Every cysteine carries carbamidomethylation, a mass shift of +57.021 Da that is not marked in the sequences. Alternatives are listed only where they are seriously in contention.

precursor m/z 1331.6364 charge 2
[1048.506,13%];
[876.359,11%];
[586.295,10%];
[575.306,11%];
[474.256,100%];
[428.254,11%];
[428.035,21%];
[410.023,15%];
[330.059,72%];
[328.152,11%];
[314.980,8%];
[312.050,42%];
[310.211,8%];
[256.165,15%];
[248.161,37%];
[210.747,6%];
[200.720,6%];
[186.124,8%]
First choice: ALAAEEGVVAMGETGLDYFYTPETK (60%) or anything else (40%)
Marked peaks:
| m/z | ion |
|---|---|
| 248.161 | y(2)+ |
| 256.165 | b(3)+ |
| 328.152 | int(TPE) |
| 474.256 | y(4)+ |
| 575.306 | y(5)+ |
| 1048.506 | y(8)+ |

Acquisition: Digestion was done with trypsin.